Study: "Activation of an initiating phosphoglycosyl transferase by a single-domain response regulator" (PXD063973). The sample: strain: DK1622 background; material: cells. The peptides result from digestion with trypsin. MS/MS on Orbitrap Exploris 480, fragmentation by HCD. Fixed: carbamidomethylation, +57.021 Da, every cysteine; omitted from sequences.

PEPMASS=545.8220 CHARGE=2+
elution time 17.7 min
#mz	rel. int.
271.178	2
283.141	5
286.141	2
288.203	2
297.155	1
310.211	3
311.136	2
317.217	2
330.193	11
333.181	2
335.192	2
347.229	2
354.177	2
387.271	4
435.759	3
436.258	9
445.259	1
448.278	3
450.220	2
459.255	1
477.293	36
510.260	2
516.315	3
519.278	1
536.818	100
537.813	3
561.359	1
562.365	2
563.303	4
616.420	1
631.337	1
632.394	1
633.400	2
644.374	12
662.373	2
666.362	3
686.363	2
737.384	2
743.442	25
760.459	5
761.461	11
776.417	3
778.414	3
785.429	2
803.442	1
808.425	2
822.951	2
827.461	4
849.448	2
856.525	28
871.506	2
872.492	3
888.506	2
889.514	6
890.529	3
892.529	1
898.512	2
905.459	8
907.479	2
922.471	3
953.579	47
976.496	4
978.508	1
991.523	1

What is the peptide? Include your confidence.
  HPLVQEVIR, 0.99

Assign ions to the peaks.
- y2-NH3, 271.178
- y2, 288.203
- internal-PLV, 310.211
- b3-H2O, 330.193
- y3, 387.271
- y8++, 477.293
- y4, 516.315
- prec-H2O++, 536.818
- y5, 644.374
- b6-H2O, 686.363
- y6, 743.442
- b7-H2O, 785.429
- b7, 803.442
- y7, 856.525
- b8-H2O, 898.512
- y8, 953.579
Probable second peptide in the scan: LAENVLDSTK [z=2] - y3 335.192, y4 450.220, y5 563.303, y6 662.373, y7 776.417, y8 905.459, y9 976.496